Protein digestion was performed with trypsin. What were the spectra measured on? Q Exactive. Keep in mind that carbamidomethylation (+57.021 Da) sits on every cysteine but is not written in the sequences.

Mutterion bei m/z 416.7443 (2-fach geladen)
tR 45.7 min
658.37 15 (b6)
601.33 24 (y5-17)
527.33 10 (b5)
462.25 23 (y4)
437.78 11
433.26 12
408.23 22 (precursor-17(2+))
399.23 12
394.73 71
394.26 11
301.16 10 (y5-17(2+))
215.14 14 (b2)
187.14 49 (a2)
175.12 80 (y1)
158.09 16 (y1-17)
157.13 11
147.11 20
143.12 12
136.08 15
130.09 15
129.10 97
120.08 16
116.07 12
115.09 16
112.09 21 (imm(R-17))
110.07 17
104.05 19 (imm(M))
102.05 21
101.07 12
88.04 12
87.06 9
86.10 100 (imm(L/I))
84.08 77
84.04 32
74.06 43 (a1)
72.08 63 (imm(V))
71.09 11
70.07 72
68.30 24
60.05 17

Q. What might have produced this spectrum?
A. TLRGVMR (probable)

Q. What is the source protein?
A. Interleukin enhancer-binding factor 3 (ILF3, Q12906, Homo sapiens), residues 88 to 94 (other genes whose proteins hold it: 1).

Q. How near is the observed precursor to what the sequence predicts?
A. The m/z calculates to 416.7447, so the error is -1.0 ppm.

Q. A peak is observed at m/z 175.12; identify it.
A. The ion observed at m/z 175.12 is y1. It represents the last residue (R), charge 1+.

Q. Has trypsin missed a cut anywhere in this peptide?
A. Total missed: 1 (after R3).